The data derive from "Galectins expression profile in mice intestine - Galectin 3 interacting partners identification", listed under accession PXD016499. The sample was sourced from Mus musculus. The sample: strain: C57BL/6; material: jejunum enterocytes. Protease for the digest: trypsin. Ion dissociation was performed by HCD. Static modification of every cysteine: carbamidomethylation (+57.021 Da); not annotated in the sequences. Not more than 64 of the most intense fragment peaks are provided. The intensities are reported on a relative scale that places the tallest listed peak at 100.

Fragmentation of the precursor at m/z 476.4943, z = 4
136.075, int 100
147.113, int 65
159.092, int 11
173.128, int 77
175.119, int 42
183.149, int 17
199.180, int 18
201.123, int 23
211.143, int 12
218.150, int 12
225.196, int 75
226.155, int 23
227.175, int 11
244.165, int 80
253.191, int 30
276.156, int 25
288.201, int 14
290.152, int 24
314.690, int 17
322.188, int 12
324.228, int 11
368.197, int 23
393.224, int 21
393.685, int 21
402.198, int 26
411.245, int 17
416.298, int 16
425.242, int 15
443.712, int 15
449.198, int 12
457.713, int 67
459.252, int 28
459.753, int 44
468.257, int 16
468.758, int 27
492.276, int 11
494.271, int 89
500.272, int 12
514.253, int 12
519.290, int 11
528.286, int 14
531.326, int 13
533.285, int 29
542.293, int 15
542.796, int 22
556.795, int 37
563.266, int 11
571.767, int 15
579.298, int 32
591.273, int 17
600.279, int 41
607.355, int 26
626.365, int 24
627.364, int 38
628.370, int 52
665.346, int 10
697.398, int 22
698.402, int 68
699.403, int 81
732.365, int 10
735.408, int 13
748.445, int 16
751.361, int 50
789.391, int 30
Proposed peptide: RFSHSGNQLDGPITAFR, probability 0.99
Molecular formula: C83H127N27O25; Share of listed intensity explained: 20%; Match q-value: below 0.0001; Protein: Zymogen granule membrane protein 16 (Zg16, Q8K0C5); Position in protein: 37-53; Measured neutral mass: 1901.948 Da; Residues whose order the peaks leave open: R1-N7
Fragment matches: 494.27 [y4] | 457.71 [b8++] | 175.12 [y1] | 600.28 [b11++] | 607.36 [y5] | 393.69 [b7++] | 393.22 [y3] | 591.27 [b11-H2O++] | 571.77 [b10++] | 449.20 [b8-NH3++] | 514.25 [b9++] | 322.19 [y2]